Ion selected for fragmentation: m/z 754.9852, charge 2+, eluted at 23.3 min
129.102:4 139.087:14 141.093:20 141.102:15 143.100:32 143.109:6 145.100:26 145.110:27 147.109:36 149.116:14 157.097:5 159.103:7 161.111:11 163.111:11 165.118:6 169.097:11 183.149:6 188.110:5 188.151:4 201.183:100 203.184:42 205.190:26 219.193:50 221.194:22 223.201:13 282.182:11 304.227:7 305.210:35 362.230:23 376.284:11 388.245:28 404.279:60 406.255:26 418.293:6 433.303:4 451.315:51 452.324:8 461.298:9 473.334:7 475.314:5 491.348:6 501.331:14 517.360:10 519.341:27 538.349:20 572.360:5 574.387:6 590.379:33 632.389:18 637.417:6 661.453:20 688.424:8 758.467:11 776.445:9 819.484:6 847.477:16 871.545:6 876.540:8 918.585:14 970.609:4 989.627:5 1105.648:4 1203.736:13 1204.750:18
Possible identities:
  [iTRAQ8plex]-GVLNVTAVK[iTRAQ8plex]	probable, 90%
Theoretical neutral mass: 1507.9547 Da
Matched intensity: 13%
Bonds covered: 5 of 8
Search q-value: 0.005
Protein: Chaperonin GroEL (groEL1, B0JUI2)
Protein's organism: Microcystis aeruginosa
Peaks accounted for: y(1) (451.315), cleaved tag (305.210), b(1) (362.230), b(2) (461.298), b(4) (688.424), b(3) (574.387), a(2) (433.303)

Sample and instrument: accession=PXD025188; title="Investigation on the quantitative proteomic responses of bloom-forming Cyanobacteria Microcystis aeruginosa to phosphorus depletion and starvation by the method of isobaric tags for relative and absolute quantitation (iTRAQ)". Sample from Microcystis aeruginosa. Sample conditions: strain: FACHB-905; material: cells; medium: BG-11 with varied phosphorus; time: 7 days; mixed conditions: phosphorus 5.4 mg/L (2 replicates), 0.054 mg/L (3 replicates), 0 mg/L (3 replicates); fraction: SCX fraction 6. Proteolytic enzyme: trypsin. Note that the data were acquired on Q Exactive HF with HCD fragmentation.